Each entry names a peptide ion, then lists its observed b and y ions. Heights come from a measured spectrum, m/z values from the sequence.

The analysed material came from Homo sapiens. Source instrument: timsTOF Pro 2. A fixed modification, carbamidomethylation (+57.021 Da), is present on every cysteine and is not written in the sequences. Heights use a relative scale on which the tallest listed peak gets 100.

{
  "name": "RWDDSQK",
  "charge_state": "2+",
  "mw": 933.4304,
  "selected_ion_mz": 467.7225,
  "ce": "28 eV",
  "productMz": [275.171, 343.188, 362.203, 458.215, 477.230, 573.242, 592.257, 660.274, 778.337, 788.332],
  "y": [8, 8, 14, 28, 10, 100, 3, 61, 10, 32],
  "ion": ["y2", "b2", "y3", "b3", "y4", "b4", "y5", "b5", "y6", "b6"]
}

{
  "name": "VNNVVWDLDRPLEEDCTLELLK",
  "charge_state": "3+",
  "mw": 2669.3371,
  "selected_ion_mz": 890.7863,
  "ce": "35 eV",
  "productMz": [214.119, 260.197, 328.162, 373.281, 427.230, 502.324, 526.298, 606.312, 625.303, 712.378, 730.371, 827.405, 840.423, 865.935, 876.486, 922.477, 979.991, 991.513, 1073.030, 1085.018, 1122.564, 1172.099, 1211.617, 1229.120],
  "y": [46, 30, 61, 52, 82, 43, 68, 98, 11, 33, 46, 26, 33, 32, 26, 13, 53, 14, 91, 11, 100, 44, 12, 24],
  "ion": ["b2", "y2", "b3", "y3", "b4", "y4", "b5", "b10²⁺", "y10²⁺", "b6", "y12²⁺", "b7", "b14²⁺", "y14²⁺", "y7", "y15²⁺", "y16²⁺", "y8", "y17²⁺", "b18²⁺", "y18²⁺", "y19²⁺", "b10", "y20²⁺"]
}

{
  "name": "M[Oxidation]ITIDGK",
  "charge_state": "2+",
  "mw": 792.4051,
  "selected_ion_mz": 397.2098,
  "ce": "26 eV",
  "productMz": [204.134, 261.127, 319.161, 362.174, 432.245, 475.258, 533.293, 590.285],
  "y": [31, 51, 100, 49, 51, 32, 50, 69],
  "ion": ["y2", "b2", "y3", "b3", "y4", "b4", "y5", "b5"]
}

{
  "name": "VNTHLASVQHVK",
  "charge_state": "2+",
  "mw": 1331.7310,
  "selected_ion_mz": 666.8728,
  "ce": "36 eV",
  "productMz": [246.181, 452.225, 511.299, 565.309, 636.346, 697.399, 768.436, 881.520, 1018.579],
  "y": [70, 14, 81, 33, 81, 100, 59, 78, 14],
  "ion": ["y2", "b4", "y4", "b5", "b6", "y6", "y7", "y8", "y9"]
}

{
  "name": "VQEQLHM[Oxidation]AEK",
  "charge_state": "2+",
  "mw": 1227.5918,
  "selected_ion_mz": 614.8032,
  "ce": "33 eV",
  "productMz": [228.134, 276.155, 347.193, 357.177, 485.235, 494.228, 598.320, 631.287, 735.378, 744.371, 872.429, 882.414, 953.451, 1001.472, 1082.494, 1129.531],
  "y": [70, 100, 80, 59, 61, 86, 96, 98, 41, 52, 46, 38, 59, 77, 45, 18],
  "ion": ["b2", "y2", "y3", "b3", "b4", "y4", "b5", "y5", "b6", "y6", "y7", "b7", "b8", "y8", "b9", "y9"]
}

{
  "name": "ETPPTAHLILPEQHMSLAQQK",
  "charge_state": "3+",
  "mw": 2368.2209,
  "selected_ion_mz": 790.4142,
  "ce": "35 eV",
  "productMz": [231.098, 275.171, 328.150, 403.215, 403.230, 471.745, 474.267, 535.774, 537.303, 587.351, 597.288, 600.296, 648.822, 674.383, 705.364, 714.380, 734.347, 761.906, 805.424, 818.448, 847.431, 886.977, 922.496, 942.483, 960.515, 973.020, 1021.546, 1070.073, 1070.541, 1073.599, 1112.065, 1409.721],
  "y": [65, 56, 12, 31, 23, 87, 48, 44, 53, 28, 51, 38, 88, 52, 40, 100, 22, 78, 13, 28, 12, 78, 28, 58, 11, 23, 24, 26, 27, 27, 48, 33],
  "ion": ["b2", "y2", "b3", "y7²⁺", "y3", "y8²⁺", "y4", "y9²⁺", "b10²⁺", "y5", "b6", "y10²⁺", "y11²⁺", "y6", "y12²⁺", "b13²⁺", "b7", "y13²⁺", "y7", "y14²⁺", "b8", "y15²⁺", "y16²⁺", "y8", "b9", "y17²⁺", "y18²⁺", "y19²⁺", "y9", "b10", "b20²⁺", "y12"]
}

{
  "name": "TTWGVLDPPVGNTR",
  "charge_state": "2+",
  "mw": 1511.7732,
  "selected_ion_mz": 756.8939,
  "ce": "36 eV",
  "productMz": [389.182, 390.210, 446.203, 447.231, 545.272, 546.299, 643.352, 658.356, 740.405, 773.383, 855.432, 870.436, 968.516, 1066.557, 1067.584, 1124.606],
  "y": [11, 13, 32, 29, 20, 14, 20, 6, 100, 11, 31, 3, 23, 8, 7, 11],
  "ion": ["b3", "y3", "b4", "y4", "b5", "y5", "y6", "b6", "y7", "b7", "y8", "b8", "y9", "b10", "y10", "y11"]
}

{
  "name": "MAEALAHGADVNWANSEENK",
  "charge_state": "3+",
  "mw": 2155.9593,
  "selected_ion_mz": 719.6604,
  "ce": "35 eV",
  "productMz": [332.127, 390.198, 396.180, 403.165, 484.219, 489.220, 516.249, 546.241, 587.286, 590.774, 606.273, 653.289, 683.814, 719.333, 720.316, 724.345, 781.366, 785.848, 791.353, 821.366, 852.403, 877.908, 913.427, 967.430, 977.432, 1013.467, 1066.499, 1180.542],
  "y": [83, 24, 54, 28, 83, 46, 23, 56, 44, 47, 50, 25, 43, 25, 100, 35, 10, 41, 53, 20, 22, 33, 50, 12, 11, 46, 9, 35],
  "ion": ["b3", "y3", "y7²⁺", "b4", "b10²⁺", "y8²⁺", "b5", "y9²⁺", "b6", "b12²⁺", "y5", "y11²⁺", "b13²⁺", "b14²⁺", "y6", "b7", "b8", "y14²⁺", "y7", "y15²⁺", "b9", "y16²⁺", "y17²⁺", "b10", "y8", "y19²⁺", "b11", "b12"]
}